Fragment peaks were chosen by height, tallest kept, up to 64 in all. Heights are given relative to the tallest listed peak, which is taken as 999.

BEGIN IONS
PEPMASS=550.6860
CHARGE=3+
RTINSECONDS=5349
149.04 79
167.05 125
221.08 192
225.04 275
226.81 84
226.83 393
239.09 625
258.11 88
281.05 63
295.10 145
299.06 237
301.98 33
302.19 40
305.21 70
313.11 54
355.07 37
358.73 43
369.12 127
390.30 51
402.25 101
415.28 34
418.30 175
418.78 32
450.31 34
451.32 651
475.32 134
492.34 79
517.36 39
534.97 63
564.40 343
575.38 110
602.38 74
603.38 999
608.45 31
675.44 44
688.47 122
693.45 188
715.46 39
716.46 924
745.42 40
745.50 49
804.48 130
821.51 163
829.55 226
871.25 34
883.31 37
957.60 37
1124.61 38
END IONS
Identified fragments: 258.11 internal-QE, 305.21 whole tag, 390.30 a1, 402.25 y4-H2O++, 418.30 b1, 451.32 y1, 475.32 b2, 564.40 y2, 575.38 a3, 603.38 b3, 675.44 y3-H2O, 688.47 a4, 693.45 y3, 716.46 b4, 804.48 y4-NH3, 821.51 y4, 829.55 b5, 957.60 b6
Candidate peptides:
1. (tmtpro)-IGQLLQELK(tmtpro) [confident]
Modifications: a TMTpro tag on the N-terminus and a TMTpro tag on K9
Precursor error: -0.7 ppm
Residues whose order the peaks leave open: none

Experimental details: Digestion of the proteins employed trypsin. The peptides were measured on Orbitrap Fusion Lumos.